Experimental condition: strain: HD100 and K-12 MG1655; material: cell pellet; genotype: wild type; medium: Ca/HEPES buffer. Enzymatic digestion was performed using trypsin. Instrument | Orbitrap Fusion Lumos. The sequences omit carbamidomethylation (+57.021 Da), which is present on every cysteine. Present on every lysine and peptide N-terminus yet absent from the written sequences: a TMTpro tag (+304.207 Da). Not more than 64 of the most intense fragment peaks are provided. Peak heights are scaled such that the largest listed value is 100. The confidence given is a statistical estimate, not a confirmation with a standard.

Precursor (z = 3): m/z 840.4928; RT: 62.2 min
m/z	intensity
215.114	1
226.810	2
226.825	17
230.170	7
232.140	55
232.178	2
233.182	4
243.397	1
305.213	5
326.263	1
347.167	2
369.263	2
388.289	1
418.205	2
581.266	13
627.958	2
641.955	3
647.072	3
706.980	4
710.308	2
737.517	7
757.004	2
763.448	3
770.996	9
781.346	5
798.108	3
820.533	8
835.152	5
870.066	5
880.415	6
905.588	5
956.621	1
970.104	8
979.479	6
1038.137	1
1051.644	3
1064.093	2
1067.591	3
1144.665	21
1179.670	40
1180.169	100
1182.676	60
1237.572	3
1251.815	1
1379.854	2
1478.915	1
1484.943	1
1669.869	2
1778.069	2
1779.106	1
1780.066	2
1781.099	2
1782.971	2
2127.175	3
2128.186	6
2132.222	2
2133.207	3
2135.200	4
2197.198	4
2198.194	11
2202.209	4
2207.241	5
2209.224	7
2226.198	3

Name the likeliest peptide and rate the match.
KLKEEVVAEYADGR, 99%

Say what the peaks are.
232.14 = y2+ | 347.17 = y3+ | 418.21 = y4+ | 581.27 = y5+ | 710.31 = y6+ | 781.35 = y7+ | 880.42 = y8+ | 979.48 = y9+ | 1237.57 = y11+ | 1669.87 = y12+ | 1782.97 = y13+ | 737.52 = b1+ | 369.26 = b1++ | 641.96 = b3++ | 771.00 = b5++ | 820.53 = b6++ | 870.07 = b7++ | 905.59 = b8++ | 970.10 = b9++ | 1051.64 = b10++ | 1144.67 = b12++ | 215.11 = y2-NH3+ | 305.21 = tag ion

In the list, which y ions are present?
y2, y3, y4, y5, y6, y7, y8, y9, y11, y12 and y13.

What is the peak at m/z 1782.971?
The ion observed at m/z 1782.971 is y13+. It represents the last 13 residues (LKEEVVAEYADGR), charge 1+.